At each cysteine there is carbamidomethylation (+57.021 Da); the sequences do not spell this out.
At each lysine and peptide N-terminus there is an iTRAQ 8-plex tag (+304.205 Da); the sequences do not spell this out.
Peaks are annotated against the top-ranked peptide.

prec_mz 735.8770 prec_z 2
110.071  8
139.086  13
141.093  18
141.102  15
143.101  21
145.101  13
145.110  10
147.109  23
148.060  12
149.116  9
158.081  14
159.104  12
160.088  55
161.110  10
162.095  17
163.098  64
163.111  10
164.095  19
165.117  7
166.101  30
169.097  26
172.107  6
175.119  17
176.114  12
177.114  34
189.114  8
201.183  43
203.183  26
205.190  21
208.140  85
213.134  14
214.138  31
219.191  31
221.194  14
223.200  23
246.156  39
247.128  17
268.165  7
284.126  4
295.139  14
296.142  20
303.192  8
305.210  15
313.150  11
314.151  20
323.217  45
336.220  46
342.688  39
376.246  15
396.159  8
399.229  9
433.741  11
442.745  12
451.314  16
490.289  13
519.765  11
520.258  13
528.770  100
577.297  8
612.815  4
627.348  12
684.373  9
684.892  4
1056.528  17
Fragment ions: 148.060 y1 | 247.128 y2 | 376.246 b1 | 490.289 b2 | 627.348 b3 | 684.373 b4 | 442.745 b6^2 | 1056.528 b8 | 528.770 b8^2 | 577.297 b9^2 | 612.815 b10^2 | 433.741 b6-H2O^2 | 519.765 b8-H2O^2 | 520.258 b8-NH3^2 | 110.071 imm. H | 305.210 tag ion
Leading candidate: ANHGLSGDPAVE, 99%
Elemental formula: C55[13C]7H99N18[15N]O22; Matched intensity: 21%; Backbone bonds with an ion: 9 of 11; Organism: Microcystis aeruginosa; Observed mass: 1469.739 Da; Specificity: one end was not made by the enzyme; Residues whose order the peaks leave open: L5-S6, G7-D8

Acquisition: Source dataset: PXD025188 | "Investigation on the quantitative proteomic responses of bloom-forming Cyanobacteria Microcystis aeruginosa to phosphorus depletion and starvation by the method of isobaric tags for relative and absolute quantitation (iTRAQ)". Sample: Microcystis aeruginosa. Conditions of this sample: strain: FACHB-905; material: cells; medium: BG-11 with varied phosphorus; time: 7 days; mixed conditions: phosphorus 5.4 mg/L (2 replicates), 0.054 mg/L (3 replicates), 0 mg/L (3 replicates); fraction: SCX fraction 10. The peptides come from proteins digested with trypsin. Fragmentation: HCD; instrument: Q Exactive HF.